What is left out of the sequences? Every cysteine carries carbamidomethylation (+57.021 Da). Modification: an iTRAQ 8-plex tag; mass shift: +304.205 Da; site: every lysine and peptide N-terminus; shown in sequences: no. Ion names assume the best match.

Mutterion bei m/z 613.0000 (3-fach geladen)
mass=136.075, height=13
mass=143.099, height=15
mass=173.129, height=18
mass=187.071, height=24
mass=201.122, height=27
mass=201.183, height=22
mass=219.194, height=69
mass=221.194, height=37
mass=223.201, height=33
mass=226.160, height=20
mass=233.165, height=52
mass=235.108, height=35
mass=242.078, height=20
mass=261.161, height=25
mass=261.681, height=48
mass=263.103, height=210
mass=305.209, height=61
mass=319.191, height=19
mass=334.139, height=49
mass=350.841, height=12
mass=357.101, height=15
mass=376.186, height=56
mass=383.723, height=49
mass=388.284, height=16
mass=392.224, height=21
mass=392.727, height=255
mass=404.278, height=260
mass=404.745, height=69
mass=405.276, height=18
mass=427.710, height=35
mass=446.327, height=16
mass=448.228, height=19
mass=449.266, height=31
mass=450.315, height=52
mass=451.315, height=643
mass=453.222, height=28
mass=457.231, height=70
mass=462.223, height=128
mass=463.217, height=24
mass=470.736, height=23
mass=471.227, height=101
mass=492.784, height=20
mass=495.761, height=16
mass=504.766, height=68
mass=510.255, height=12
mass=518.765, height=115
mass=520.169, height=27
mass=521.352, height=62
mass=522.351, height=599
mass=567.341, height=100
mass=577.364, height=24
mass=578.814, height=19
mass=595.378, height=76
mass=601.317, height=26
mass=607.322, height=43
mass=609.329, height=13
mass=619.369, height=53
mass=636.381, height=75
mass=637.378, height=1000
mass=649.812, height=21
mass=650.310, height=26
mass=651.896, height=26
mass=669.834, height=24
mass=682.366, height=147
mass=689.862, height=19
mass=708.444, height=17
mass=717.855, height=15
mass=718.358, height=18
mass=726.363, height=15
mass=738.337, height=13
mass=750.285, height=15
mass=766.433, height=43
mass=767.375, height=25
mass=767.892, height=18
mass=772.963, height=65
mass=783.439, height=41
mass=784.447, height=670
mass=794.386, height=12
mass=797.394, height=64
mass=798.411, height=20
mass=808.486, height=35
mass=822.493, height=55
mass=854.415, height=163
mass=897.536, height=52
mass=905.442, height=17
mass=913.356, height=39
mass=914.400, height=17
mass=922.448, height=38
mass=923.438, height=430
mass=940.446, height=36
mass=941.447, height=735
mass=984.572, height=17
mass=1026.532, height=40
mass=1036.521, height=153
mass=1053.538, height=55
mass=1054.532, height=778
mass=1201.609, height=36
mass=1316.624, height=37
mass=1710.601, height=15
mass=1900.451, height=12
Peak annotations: y1 = 451.315, y1++ = 226.160, y2 = 522.351, y2++ = 261.681, y3 = 637.378, y3++ = 319.191, y4 = 784.447, y4++ = 392.727, y5 = 897.536, y5++ = 449.266, y6 = 984.572, y6++ = 492.784, b1 = 404.278, b2 = 567.341, b3 = 682.366, b7 = 1053.538, y3-H2O = 619.369, y4-H2O = 766.433, y4-H2O++ = 383.723, b6-H2O = 922.448, b6-NH3 = 923.438, b7-NH3 = 1036.521, precursor-NH3+++ = 607.322, internal SL-CO = 173.129, internal DA = 187.071, internal SL = 201.122, internal FD-CO = 235.108, internal FD = 263.103, internal FDA = 334.139, internal LFD = 376.186, internal SLFD = 463.217, Y immonium = 136.075, intact tag = 305.209
Match: VYDNGSLFDAK
How sure: high, 99%
Competing matches: none close
Mods: only the fixed ones | Calculated monoisotopic mass: 1835.9879 Da | Cleavages seen: 9 of 10 | Protein's organism: Phaeodactylum tricornutum | Precursor neutral mass: 1835.978 Da | Residues the ladder does not order: N4-G5

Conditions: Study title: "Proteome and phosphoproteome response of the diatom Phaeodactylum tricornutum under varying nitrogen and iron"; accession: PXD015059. The material is from Phaeodactylum tricornutum. Recorded for this sample: material: cells. The digestion used trypsin. Instrument used: LTQ Orbitrap Velos.